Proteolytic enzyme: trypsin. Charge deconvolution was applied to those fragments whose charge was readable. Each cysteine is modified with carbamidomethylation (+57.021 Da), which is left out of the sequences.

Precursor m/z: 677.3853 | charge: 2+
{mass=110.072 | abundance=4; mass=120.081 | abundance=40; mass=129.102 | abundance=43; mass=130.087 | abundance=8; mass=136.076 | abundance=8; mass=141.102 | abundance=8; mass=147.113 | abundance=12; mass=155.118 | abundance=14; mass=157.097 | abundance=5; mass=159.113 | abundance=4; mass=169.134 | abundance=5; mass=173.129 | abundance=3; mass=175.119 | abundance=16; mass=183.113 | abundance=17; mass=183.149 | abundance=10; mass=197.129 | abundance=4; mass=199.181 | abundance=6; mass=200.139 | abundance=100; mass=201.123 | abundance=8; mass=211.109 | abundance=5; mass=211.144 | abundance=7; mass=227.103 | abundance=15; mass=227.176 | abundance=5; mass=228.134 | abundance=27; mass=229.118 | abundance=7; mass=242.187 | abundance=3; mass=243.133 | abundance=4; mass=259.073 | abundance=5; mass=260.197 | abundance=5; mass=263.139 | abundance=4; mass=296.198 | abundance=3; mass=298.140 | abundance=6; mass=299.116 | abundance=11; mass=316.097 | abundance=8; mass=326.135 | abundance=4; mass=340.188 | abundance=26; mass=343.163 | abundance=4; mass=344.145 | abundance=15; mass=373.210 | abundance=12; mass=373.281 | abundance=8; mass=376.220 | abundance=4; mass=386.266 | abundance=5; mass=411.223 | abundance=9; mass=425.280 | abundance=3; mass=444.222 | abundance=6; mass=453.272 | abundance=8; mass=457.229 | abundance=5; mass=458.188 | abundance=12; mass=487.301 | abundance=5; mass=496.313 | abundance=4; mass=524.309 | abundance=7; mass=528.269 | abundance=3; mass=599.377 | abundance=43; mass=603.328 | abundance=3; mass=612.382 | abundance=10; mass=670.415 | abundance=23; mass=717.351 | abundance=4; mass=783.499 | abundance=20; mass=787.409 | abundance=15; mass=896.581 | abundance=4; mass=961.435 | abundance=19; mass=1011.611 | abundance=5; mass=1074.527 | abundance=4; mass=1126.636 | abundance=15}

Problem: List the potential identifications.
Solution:
#1 NIN(+0.98)DIIAPELLK (very strong)

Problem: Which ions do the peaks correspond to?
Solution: y1 = 147.113 | y2 = 260.197 | y3 = 373.281 | y5 = 599.377 | y6 = 670.415 | y7 = 783.499 | y8 = 896.581 | y9 = 1011.611 | y10 = 1126.636 | b2 = 228.134 | b3 = 343.163 | b4 = 458.188 | y1-H2O = 129.102 | y1-NH3 = 130.087 | y2-H2O = 242.187 | b2-NH3 = 211.109 | b3-NH3 = 326.135 | a2 = 200.139 | internal-APE = 298.140 | internal-PEL = 340.188 | internal-IN(+0.98)D = 344.145 | internal-IAPE = 411.223 | internal-PELL = 453.272 | internal-IN(+0.98)DI = 457.229

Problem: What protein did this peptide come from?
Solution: Enolase (LOC118269470, A0A9R0D522, Spodoptera frugiperda), residues 81 to 92 (other genes whose proteins hold it: 1).

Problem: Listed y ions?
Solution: y1, y2, y3, y5, y6, y7, y8, y9 and y10.

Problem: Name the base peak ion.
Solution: The identity of the m/z 200.139 peak is a2: the first 2 residues (NI), charge 1+, minus CO.

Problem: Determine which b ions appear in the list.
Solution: b2, b3 and b4.